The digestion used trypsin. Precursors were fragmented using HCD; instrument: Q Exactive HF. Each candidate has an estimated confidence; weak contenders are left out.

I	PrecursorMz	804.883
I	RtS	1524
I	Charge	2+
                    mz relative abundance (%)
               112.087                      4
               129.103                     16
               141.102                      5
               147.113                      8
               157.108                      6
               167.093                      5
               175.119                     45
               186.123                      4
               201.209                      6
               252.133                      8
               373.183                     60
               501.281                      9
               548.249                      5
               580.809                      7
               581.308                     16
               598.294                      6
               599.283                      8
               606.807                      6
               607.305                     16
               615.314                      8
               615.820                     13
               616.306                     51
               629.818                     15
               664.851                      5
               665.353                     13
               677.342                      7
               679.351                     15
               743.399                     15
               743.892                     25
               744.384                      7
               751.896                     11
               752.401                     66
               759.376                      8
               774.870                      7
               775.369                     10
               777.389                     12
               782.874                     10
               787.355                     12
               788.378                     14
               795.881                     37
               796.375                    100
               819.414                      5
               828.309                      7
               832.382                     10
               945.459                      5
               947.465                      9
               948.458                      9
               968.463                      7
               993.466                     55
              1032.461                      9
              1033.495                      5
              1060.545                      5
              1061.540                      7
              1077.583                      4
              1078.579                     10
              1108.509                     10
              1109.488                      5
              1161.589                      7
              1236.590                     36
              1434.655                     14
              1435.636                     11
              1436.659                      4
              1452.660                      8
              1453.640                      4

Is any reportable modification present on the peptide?
Yes, the peptide is modified: carbamidomethylation on C10.

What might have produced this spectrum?
RTDKDSEISC(+57.02)LER, 99%

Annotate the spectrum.
mz,ion
112.087,imm R-NH3
157.108,y1-H2O+
175.119,y1+
373.183,b3+
501.281,b4+
598.294,b5-H2O+
599.283,b5-NH3+
616.306,b5+
759.376,y6-H2O+
777.389,y6+
795.881,p-H2O++
796.375,p-NH3++
832.382,b7+
945.459,b8+
993.466,y8+
1108.509,y9+
1236.590,y10+
1434.655,b12+
1435.636,y12-NH3+
1452.660,y12+

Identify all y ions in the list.
y1, y6, y8, y9, y10 and y12.

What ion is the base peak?
At m/z 796.375 the ion is p-NH3++, which denotes the whole peptide after loss of ammonia.